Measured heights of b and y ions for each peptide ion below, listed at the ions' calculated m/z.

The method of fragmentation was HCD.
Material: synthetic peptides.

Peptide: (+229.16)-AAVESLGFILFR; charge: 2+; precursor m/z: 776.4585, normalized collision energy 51
175.119 / 730 = y1
301.207 / 980 = b1
322.187 / 120 = y2
372.244 / 1000 = b2
435.271 / 90 = y3
471.313 / 570 = b3
548.355 / 40 = y4
600.355 / 750 = b4
687.387 / 720 = b5
695.424 / 20 = y5
752.445 / 40 = y6
800.472 / 150 = b6
857.493 / 400 = b7
865.529 / 20 = y7
952.561 / 40 = y8
1004.561 / 20 = b8

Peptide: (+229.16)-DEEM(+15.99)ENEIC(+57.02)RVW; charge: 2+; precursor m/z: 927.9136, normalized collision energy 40
205.097 / 180 = y1
304.166 / 100 = y2
345.197 / 1000 = b1
460.267 / 140 = y3
474.240 / 560 = b2
603.282 / 570 = b3
620.297 / 140 = y4
733.381 / 240 = y5
750.318 / 50 = b4
776.334 / 30 = b10++
862.424 / 60 = y6
879.360 / 50 = b5
976.467 / 170 = y7
993.403 / 30 = b6
1105.510 / 100 = y8
1122.446 / 50 = b7
1235.530 / 10 = b8

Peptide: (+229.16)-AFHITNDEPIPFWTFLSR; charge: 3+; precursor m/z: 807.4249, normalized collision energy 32
175.119 / 50 = y1
262.151 / 30 = y2
293.171 / 160 = b3++
301.207 / 30 = b1
349.713 / 60 = b4++
375.235 / 30 = y3
400.237 / 120 = b5++
448.276 / 80 = b2
457.258 / 80 = b6++
514.772 / 590 = b7++
522.303 / 30 = y4
527.279 / 200 = y8++
579.293 / 560 = b8++
585.335 / 370 = b3
623.351 / 90 = y5
627.819 / 380 = b9++
684.361 / 70 = b10++
698.419 / 210 = b4
732.888 / 20 = b11++
799.466 / 90 = b5
809.430 / 180 = y6
913.509 / 50 = b6
956.499 / 100 = y7
1028.536 / 100 = b7
1053.552 / 1000 = y8
1157.579 / 170 = b8
1166.636 / 70 = y9
1254.632 / 20 = b9
1263.688 / 320 = y10
1367.716 / 90 = b10
1392.731 / 40 = y11
1507.758 / 20 = y12
1722.849 / 20 = y14

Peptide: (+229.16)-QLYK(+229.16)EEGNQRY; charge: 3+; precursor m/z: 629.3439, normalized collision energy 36
182.081 / 180 = y1
338.182 / 110 = y2
358.229 / 990 = b1
466.241 / 110 = y3
471.313 / 620 = b2
496.321 / 600 = b4++
560.842 / 840 = b5++
580.284 / 60 = y4
625.363 / 1000 = b6++
626.828 / 420 = y8++
634.376 / 390 = b3
637.305 / 760 = y5
653.874 / 520 = b7++
708.359 / 430 = y9++
710.895 / 910 = b8++
764.901 / 670 = y10++
766.348 / 400 = y6
774.925 / 670 = b9++
895.390 / 300 = y7
1252.648 / 70 = y8
1415.712 / 60 = y9
1528.796 / 60 = y10

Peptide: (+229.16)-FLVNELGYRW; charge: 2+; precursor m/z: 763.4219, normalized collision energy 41
205.097 / 50 = y1
361.198 / 90 = y2
377.239 / 1000 = b1
490.323 / 760 = b2
524.262 / 40 = y3
581.283 / 90 = y4
589.391 / 440 = b3
661.377 / 60 = b9++
694.367 / 320 = y5
703.434 / 420 = b4
823.410 / 60 = y6
832.477 / 520 = b5
937.453 / 110 = y7
945.561 / 110 = b6
1002.582 / 180 = b7
1036.521 / 110 = y8
1149.605 / 140 = y9
1165.646 / 60 = b8

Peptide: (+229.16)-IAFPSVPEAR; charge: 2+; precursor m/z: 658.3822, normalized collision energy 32
175.119 / 310 = y1
246.156 / 1000 = y2
343.254 / 590 = b1
378.206 / 10 = y7++
414.291 / 660 = b2
472.251 / 170 = y4
561.360 / 870 = b3
571.320 / 40 = y5
745.445 / 300 = b5
755.405 / 910 = y7
844.513 / 550 = b6
902.473 / 380 = y8
973.510 / 880 = y9
1070.608 / 410 = b8
1141.646 / 110 = b9

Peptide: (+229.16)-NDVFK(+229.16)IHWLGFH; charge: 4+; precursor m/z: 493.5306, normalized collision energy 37
156.077 / 530 = y1
303.145 / 80 = y2
344.213 / 30 = b1
360.167 / 140 = y3
398.698 / 50 = y6++
438.264 / 100 = b7+++
455.240 / 10 = y7++
459.240 / 310 = b2
473.251 / 160 = y4
500.291 / 70 = b8+++
504.961 / 20 = y10+++
531.821 / 1000 = b5++
537.985 / 30 = b9+++
556.992 / 80 = b10+++
558.308 / 170 = b3
588.363 / 620 = b6++
633.869 / 10 = y8++
656.893 / 260 = b7++
659.330 / 110 = y5
705.377 / 30 = b4
707.403 / 10 = y9++
796.389 / 30 = y6
834.985 / 10 = b10++
908.519 / 10 = b11++

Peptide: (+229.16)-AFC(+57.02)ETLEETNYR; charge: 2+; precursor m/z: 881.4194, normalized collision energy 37
175.119 / 670 = y1
301.207 / 1000 = b1
338.182 / 220 = y2
448.276 / 440 = b2
452.225 / 160 = y3
553.273 / 640 = y4
608.306 / 320 = b3
682.315 / 480 = y5
737.349 / 560 = b4
811.358 / 190 = y6
838.397 / 760 = b5
924.442 / 210 = y7
951.481 / 420 = b6
1025.490 / 370 = y8
1080.523 / 450 = b7
1154.532 / 170 = y9
1209.566 / 240 = b8
1310.614 / 60 = b9
1314.563 / 260 = y10
1424.656 / 70 = b10
1461.631 / 290 = y11
1587.720 / 110 = b11

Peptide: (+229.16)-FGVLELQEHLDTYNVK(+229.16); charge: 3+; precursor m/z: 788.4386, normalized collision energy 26
376.276 / 482 = y1
377.239 / 47 = b1
475.344 / 153 = y2
533.328 / 59 = b3
541.308 / 35 = y7++
589.387 / 341 = y3
609.838 / 400 = y8++
641.853 / 1000 = b9++
646.413 / 71 = b4
674.359 / 141 = y9++
698.395 / 612 = b10++
738.388 / 71 = y10++
752.450 / 306 = y4
755.909 / 682 = b11++
775.455 / 341 = b5
794.930 / 177 = y11++
806.433 / 306 = b12++
853.498 / 376 = y5
887.964 / 153 = b13++
944.986 / 247 = b14++
968.525 / 765 = y6
994.039 / 59 = y15++
994.520 / 282 = b15++
1016.598 / 129 = b7
1081.609 / 435 = y7
1145.640 / 353 = b8
1218.668 / 141 = y8
1347.711 / 47 = y9

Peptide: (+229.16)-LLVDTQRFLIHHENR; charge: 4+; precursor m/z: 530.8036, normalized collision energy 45
175.119 / 1000 = y1
278.135 / 510 = y4++
289.162 / 580 = y2
343.254 / 810 = b1
346.665 / 80 = y5++
418.204 / 620 = y3
456.338 / 600 = b2
528.324 / 560 = b7++
533.283 / 80 = y8++
555.263 / 660 = y4
555.407 / 280 = b3
601.858 / 270 = b8++
658.400 / 200 = b9++
670.434 / 520 = b4
692.322 / 260 = y5
714.942 / 40 = b10++
725.887 / 50 = y11++
771.481 / 100 = b5
805.406 / 70 = y6
889.476 / 30 = y14++
899.540 / 80 = b6
918.490 / 40 = y7
973.544 / 40 = b14++
1065.559 / 50 = y8
1202.709 / 30 = b8